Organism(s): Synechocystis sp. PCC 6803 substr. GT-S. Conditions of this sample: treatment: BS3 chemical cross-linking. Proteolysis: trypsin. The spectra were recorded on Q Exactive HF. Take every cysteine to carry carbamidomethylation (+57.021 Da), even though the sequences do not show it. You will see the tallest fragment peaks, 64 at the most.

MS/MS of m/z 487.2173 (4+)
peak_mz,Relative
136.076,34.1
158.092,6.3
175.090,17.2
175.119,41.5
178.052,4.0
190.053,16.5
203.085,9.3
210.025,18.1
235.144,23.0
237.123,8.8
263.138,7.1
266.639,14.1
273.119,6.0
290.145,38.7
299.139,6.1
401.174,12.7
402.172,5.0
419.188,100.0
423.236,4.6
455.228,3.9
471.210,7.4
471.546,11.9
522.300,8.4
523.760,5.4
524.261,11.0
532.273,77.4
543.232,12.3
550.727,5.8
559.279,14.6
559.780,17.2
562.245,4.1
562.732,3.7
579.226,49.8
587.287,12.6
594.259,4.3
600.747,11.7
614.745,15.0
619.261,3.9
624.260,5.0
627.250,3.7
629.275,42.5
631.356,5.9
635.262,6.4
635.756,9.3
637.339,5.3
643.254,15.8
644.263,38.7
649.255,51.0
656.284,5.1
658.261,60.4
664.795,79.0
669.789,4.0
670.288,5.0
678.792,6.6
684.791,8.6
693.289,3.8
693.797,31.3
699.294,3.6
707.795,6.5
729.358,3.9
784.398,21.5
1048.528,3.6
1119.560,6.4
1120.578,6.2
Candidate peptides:
#1 YVTYATFTGDASVLEDR with a calcium ion in place of two protons (+37.947 Da); the site is not settled (low, 40%)
Identified fragments:
y3+	419.188
y4+	532.273
y1+	175.119
y2+	290.145
Imm-Y	136.076
a2+	235.144
y4++	266.639
y3-H2O+	401.174
b2+	263.138
y1-NH3+	158.092
y2-NH3+	273.119
y10++	550.727
y11++	624.260